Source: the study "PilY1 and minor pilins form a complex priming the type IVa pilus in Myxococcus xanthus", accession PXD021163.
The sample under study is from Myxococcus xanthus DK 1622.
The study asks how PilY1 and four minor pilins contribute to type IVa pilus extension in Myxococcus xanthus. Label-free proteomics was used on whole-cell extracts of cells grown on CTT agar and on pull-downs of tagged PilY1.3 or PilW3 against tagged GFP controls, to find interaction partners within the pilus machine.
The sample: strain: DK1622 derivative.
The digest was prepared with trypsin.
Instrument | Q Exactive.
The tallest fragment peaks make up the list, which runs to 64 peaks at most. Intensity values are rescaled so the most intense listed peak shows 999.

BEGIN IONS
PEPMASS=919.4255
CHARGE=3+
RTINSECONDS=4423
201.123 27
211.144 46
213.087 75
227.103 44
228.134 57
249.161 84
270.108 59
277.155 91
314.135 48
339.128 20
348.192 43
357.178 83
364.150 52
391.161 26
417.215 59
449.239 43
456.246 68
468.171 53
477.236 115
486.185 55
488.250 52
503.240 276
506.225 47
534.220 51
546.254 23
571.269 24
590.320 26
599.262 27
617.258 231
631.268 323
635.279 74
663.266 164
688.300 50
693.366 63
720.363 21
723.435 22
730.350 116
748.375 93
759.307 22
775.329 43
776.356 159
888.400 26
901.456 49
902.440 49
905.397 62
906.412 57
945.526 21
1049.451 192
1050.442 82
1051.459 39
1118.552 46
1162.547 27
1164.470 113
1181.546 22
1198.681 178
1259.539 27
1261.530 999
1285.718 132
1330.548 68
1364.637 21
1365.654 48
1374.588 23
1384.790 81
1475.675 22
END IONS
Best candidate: IYAELSAPESGYTIPDGSELC(cam)PAC(cam)R [high]
PTMs: carbamidomethylation on C21 and carbamidomethylation on C24
Formula: C118H182N30O42S2
Precursor mass error: +2.8 ppm
Cleavages seen: 13 of 24
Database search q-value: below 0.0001
Protein match: PrkA protein (prkA, Q1D060)
Residues: 189-213
Precursor neutral mass: 2755.255 Da
Fragment annotation:
1261.53: y11
631.27: y11++
503.24: y4
1049.45: y9
663.27: y5
776.36: y6
477.24: b4
1164.47: y10
277.16: b2
249.16: a2
213.09: internal PD
905.40: y7
270.11: internal PDG
486.19: internal PDGSE
364.15: internal YAE
534.22: internal PESGY
314.14: internal PES
1118.55: b11
211.14: internal IP
227.10: internal PE
449.24: a4
348.19: b3
201.12: internal LS
590.32: b5
1475.68: y13
1364.64: b13-H2O